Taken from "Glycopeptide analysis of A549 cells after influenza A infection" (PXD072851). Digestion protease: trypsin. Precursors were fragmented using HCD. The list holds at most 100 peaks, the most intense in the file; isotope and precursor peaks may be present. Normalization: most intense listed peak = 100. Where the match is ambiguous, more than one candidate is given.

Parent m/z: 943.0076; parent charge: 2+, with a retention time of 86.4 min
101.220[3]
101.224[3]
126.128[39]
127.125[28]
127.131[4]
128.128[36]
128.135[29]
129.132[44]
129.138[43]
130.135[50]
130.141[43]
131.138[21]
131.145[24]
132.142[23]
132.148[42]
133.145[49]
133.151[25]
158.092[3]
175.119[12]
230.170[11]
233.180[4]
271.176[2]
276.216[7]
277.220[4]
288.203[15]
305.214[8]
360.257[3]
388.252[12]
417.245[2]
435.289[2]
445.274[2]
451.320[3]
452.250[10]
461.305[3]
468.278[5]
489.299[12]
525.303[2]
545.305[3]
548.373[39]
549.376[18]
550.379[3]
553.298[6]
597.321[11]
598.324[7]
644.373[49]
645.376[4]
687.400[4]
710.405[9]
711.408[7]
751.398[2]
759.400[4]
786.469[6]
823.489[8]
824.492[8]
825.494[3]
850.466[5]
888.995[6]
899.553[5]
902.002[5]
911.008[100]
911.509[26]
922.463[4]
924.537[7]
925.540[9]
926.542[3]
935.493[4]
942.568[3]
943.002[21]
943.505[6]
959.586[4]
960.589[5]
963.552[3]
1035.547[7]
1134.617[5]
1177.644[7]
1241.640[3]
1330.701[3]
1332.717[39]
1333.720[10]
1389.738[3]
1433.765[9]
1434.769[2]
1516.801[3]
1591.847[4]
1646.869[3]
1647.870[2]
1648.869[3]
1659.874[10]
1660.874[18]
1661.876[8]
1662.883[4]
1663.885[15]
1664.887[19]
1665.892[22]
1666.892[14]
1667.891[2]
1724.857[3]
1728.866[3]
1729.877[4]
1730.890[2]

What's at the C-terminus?
R, arginine.

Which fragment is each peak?
175.119 (y1), 288.203 (y2), 417.245 (y3), 545.305 (y4), 644.373 (y5), 759.400 (y6), 922.463 (y7), 1035.547 (y8), 1134.617 (y9), 1332.717 (y11), 1433.765 (y12), 452.250 (b1), 553.298 (b2), 751.398 (b4), 850.466 (b5), 963.552 (b6), 1241.640 (b8), 158.092 (y1-NH3), 271.176 (y2-NH3), 489.299 (b2-CH4SO), 687.400 (b4-CH4SO), 786.469 (b5-CH4SO), 899.553 (b6-CH4SO), 1177.644 (b8-CH4SO), 525.303 (a2), 911.008 (prec-CH4SO++), 943.002 (prec++), 305.214 (whole tag), 126.128 (reporter), 127.125 (reporter), 127.131 (reporter), 128.128 (reporter), 128.135 (reporter), 129.132 (reporter), 129.138 (reporter), 130.135 (reporter), 130.141 (reporter), 131.138 (reporter), 131.145 (reporter), 132.142 (reporter), 132.148 (reporter), 133.145 (reporter), 133.151 (reporter), 645.376 (y5 iso1), 911.509 (prec-CH4SO++ iso1), 943.505 (prec++ iso1), 1333.720 (y11 iso1), 1434.769 (y12 iso1)

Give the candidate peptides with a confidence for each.
1. [TMTpro]-M[Oxidation]TPTVLYDVQELR - almost certain, 99%

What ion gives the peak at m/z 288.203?
Peak m/z 288.203 -> y2: the last 2 residues (LR), charge 1+.

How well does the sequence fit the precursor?
Error +1.0 ppm vs. calculated m/z 943.0066.

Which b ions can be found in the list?
b1, b2, b4, b5, b6 and b8.